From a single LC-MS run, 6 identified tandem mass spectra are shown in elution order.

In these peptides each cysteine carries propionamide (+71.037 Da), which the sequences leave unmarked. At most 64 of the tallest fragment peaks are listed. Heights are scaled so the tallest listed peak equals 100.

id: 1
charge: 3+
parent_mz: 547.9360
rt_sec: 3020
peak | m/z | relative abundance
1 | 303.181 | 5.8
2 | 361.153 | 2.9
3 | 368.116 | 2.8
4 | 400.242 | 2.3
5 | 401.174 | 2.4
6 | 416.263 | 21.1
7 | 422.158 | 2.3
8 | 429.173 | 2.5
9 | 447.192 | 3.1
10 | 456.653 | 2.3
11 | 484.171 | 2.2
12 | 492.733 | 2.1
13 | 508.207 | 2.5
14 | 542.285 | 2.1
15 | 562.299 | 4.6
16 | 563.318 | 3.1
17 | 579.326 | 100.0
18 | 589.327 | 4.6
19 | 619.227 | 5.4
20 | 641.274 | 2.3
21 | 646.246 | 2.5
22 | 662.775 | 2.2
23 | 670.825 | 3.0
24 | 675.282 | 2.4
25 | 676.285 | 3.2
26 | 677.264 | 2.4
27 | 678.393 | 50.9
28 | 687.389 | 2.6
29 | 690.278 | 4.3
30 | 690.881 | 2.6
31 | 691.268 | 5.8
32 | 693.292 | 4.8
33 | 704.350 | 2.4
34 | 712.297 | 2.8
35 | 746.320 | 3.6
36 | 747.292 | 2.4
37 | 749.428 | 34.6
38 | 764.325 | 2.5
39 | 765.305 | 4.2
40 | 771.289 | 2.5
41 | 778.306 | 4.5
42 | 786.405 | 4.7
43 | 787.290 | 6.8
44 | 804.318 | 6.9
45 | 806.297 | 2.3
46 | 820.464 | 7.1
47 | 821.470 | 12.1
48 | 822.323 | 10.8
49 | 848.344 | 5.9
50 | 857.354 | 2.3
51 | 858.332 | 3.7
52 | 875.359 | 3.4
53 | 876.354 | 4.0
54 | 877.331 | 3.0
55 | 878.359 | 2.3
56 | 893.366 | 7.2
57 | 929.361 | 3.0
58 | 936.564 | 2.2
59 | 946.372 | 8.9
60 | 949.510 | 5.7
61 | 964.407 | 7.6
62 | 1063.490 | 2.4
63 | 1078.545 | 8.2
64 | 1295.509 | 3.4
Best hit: GQNTYEEAAVYIQR
Probability correct: 0.99
Chemical formula: C71H108N20O25
Fragment ions: 579.326: y(4); 678.393: y(5); 749.428: y(6); 416.263: y(3); 822.323: b(7); 946.372: b(9)-H2O; 1078.545: y(9); 964.407: b(9); 893.366: b(8); 820.464: y(7); 804.318: b(7)-H2O; 303.181: y(2); 949.510: y(8); 693.292: b(6); 562.299: y(4)-NH3; 876.354: b(8)-NH3; 875.359: b(8)-H2O; 508.207: int NTYE; 1063.490: b(10); 401.174: b(4); 675.282: b(6)-H2O; 422.158: int YEE

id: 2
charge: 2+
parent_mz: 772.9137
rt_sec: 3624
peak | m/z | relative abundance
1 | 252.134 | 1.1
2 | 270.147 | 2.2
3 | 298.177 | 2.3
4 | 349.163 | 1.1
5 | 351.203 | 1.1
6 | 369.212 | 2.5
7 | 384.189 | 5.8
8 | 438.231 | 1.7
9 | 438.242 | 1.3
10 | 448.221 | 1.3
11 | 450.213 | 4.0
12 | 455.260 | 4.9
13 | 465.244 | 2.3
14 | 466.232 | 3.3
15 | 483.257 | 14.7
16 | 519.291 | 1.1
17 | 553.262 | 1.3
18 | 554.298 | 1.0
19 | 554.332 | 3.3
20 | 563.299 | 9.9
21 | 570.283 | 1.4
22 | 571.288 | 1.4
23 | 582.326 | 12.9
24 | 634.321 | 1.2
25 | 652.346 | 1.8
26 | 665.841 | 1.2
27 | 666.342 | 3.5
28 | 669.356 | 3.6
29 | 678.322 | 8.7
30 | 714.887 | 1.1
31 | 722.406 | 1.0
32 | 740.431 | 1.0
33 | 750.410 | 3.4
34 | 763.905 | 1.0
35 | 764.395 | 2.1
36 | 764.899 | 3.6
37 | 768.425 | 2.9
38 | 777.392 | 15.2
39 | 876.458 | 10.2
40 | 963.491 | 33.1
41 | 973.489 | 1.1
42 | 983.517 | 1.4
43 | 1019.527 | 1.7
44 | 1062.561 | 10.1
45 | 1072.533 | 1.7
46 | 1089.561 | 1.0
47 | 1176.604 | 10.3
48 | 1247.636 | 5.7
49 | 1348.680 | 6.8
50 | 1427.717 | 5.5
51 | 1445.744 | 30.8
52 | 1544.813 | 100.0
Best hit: VPTANVSVVDLTCR
Probability correct: 0.99
Chemical formula: C65H113N19O22S
Fragment ions: 1544.813: p; 963.491: y(8); 1445.744: y(13); 777.392: y(6); 483.257: b(5); 582.326: b(6); 1176.604: y(10); 876.458: y(7); 1062.561: y(9); 563.299: y(4); 678.322: y(5); 1348.680: y(12); 384.189: int PTAN; 1247.636: y(11); 1427.717: y(13)-H2O; 455.260: a(5); 450.213: y(3); 669.356: b(7); 764.899: p-NH3 2+ isotope; 666.342: y(12)-NH3 2+; 750.410: b(8)-H2O; 466.232: b(5)-NH3; 554.332: a(6); 768.425: b(8); 369.212: b(4); 298.177: b(3); 465.244: b(5)-H2O; 764.395: p-NH3 2+; 665.841: y(12)-H2O 2+; 351.203: b(4)-H2O; 349.163: y(2); 763.905: p-H2O 2+; 740.431: a(8)

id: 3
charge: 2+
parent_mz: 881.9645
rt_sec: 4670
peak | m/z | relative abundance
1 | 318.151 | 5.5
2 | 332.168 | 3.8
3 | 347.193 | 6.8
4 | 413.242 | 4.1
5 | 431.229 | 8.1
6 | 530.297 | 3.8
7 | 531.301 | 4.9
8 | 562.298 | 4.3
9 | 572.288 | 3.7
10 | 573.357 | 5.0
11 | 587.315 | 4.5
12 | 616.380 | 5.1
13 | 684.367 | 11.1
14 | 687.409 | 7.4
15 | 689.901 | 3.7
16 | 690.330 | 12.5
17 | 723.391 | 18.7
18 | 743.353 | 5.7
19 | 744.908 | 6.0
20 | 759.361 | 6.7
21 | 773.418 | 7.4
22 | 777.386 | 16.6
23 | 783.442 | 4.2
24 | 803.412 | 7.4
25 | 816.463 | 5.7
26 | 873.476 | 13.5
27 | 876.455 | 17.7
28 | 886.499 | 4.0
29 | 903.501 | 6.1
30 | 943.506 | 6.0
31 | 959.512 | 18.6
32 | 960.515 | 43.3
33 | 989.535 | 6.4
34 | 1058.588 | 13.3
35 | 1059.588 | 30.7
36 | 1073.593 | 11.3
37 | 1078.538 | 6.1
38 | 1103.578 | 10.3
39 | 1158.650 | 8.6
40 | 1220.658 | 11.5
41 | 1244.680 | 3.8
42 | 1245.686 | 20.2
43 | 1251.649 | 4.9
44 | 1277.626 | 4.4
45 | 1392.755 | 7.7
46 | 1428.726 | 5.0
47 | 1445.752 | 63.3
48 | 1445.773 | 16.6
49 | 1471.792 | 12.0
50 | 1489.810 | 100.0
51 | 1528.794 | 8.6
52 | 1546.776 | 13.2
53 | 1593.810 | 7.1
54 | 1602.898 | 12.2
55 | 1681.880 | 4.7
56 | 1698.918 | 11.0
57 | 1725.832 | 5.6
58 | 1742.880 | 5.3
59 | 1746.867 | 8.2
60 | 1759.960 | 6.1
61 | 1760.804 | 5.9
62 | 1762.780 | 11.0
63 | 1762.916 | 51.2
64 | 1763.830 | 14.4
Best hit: LGM(+15.99)PQFLSGEAQSLLR
Probability correct: 0.99
Chemical formula: C77H127N21O24S
Fragment ions: 1762.916: p; 960.515: y(9); 723.391: y(13) 2+; 1445.773: y(13); 873.476: y(8); 690.330: b(6); 1220.658: y(11); 1073.593: y(10); 803.412: b(7); 687.409: y(6); 816.463: y(7); 318.151: b(3); 616.380: y(5); 1428.726: y(13)-NH3

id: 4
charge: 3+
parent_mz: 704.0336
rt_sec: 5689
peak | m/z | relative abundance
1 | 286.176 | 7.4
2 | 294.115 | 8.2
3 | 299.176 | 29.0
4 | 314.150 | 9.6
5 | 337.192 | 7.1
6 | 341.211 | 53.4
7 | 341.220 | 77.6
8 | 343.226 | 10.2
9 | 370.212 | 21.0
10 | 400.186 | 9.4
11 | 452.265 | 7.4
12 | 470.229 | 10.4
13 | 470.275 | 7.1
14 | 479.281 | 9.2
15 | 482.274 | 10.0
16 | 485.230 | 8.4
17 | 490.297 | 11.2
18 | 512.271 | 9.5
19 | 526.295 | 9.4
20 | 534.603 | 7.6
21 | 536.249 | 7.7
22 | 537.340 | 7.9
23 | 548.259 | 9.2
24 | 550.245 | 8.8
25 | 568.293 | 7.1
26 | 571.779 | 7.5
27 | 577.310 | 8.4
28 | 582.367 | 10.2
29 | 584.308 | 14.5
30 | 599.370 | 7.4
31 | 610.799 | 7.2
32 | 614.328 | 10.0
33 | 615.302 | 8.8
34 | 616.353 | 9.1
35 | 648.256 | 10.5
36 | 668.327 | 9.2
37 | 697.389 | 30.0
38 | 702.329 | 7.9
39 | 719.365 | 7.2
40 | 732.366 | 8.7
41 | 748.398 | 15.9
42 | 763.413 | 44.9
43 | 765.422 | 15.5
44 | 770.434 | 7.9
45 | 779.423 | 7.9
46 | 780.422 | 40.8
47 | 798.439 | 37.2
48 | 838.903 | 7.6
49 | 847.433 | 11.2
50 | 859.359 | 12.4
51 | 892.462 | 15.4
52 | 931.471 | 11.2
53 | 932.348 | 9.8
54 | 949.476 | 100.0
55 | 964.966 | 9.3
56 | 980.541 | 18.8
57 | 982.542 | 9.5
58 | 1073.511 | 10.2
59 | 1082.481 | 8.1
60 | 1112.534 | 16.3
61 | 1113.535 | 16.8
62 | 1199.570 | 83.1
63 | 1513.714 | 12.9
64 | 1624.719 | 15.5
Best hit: IALNAVDTISYGEFQFPPK
Probability correct: 0.99
Chemical formula: C99H148N22O29
Fragment ions: 949.476: y(8); 1199.570: y(10); 341.220: y(3); 763.413: y(6); 780.422: b(8)-H2O; 798.439: b(8); 697.389: b(7); 370.212: int ALNA; 980.541: b(10)-H2O; 1113.535: y(9) isotope; 1112.534: y(9); 892.462: y(7); 931.471: y(8)-H2O; 582.367: b(6); 400.186: int NAVD; 548.259: y(9)-NH3 2+; 616.353: y(5); 470.275: y(4)-H2O

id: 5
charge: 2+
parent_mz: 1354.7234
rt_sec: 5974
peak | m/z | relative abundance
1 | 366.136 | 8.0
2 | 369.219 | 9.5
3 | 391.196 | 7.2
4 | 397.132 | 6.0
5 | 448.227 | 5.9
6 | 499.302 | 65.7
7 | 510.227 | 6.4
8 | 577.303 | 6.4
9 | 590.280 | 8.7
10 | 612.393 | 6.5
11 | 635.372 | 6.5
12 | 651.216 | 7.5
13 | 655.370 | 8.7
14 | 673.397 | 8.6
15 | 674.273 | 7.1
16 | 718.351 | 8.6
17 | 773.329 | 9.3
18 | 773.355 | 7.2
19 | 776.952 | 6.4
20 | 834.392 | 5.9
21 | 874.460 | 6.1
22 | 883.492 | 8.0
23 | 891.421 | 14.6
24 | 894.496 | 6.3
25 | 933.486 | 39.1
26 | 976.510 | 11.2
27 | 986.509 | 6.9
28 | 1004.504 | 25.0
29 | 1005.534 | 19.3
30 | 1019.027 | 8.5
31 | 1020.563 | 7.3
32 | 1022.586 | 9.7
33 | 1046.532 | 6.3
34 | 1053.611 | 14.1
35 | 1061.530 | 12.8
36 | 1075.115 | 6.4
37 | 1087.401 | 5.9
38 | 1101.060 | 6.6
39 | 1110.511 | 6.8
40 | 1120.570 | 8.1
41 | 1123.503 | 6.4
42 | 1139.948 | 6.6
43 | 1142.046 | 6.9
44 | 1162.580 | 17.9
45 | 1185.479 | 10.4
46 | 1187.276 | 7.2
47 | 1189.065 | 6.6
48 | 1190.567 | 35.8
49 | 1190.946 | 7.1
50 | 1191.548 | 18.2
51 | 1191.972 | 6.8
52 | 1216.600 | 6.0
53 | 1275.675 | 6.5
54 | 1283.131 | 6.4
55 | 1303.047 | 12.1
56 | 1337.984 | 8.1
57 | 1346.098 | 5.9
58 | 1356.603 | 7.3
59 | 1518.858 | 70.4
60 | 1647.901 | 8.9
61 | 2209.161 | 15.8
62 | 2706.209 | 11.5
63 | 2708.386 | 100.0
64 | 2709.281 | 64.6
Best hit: AIVFEIMEAGEPTGPILGAEALPGGLR
Probability correct: 0.90
Chemical formula: C122H198N30O37S
Fragment ions: 1518.858: y(16); 499.302: y(5); 933.486: b(8); 1190.567: b(11); 1004.504: b(9); 1162.580: a(11); 1053.611: y(11); 1061.530: b(10); 976.510: a(9); 1647.901: y(17); 655.370: b(6)-H2O; 673.397: b(6); 883.492: y(9); 986.509: b(9)-H2O; 612.393: y(6)

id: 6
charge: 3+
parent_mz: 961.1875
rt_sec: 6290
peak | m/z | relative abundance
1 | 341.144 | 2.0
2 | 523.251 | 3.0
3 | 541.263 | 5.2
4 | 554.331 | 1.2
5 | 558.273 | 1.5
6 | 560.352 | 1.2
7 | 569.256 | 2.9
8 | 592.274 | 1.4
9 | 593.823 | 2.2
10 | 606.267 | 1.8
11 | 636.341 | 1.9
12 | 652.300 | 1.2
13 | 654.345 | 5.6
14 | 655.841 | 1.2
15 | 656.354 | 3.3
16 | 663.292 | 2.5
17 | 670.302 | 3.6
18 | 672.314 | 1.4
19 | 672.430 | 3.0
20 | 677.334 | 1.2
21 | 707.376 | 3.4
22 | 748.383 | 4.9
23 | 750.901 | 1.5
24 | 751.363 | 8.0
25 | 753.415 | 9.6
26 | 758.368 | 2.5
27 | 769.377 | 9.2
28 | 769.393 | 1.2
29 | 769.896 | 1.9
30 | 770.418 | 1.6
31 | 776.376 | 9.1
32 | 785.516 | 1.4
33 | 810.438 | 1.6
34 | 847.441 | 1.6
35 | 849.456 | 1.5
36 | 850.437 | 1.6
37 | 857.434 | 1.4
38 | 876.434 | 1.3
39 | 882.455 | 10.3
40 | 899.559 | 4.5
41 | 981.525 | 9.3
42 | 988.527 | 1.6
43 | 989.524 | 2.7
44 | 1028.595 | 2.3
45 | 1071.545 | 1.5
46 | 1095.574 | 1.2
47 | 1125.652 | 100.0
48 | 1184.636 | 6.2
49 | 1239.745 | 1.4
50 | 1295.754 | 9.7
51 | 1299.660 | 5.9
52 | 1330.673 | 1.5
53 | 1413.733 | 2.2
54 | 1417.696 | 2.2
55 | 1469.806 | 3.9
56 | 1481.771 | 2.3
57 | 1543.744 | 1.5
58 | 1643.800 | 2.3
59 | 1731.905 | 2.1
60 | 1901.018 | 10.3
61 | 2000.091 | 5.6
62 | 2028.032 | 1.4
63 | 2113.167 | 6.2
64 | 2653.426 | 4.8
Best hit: DIPDGATVLVGGFGLCGIPENLIDALLK
Probability correct: 0.99
Chemical formula: C130H213N31O40S
Fragment ions: 1125.652: y(10); 1901.018: y(18); 882.455: b(9); 1295.754: y(12); 981.525: b(10); 769.377: b(8); 751.363: b(8)-H2O; 2113.167: y(20); 1299.660: b(14); 2000.091: y(19); 541.263: a(6); 2653.426: y(26); 899.559: y(8); 1469.806: y(13); 670.302: b(7); 672.430: y(6); 569.256: b(6); 1028.595: y(9); 1643.800: b(17); 341.144: int PEN; 785.516: y(7); 554.331: y(10)-H2O 2+; 1095.574: b(12); 652.300: b(7)-H2O

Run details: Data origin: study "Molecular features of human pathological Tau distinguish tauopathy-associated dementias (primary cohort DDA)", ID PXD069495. Taxon: Homo sapiens. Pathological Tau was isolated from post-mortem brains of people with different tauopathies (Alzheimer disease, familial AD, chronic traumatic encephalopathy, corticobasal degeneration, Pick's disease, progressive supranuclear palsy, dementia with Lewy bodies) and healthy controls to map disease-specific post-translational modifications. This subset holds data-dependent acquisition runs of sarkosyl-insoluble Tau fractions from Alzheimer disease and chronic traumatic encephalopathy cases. The protein sample was treated with trypsin for digestion. Measurements were performed with timsTOF Pro as the instrument.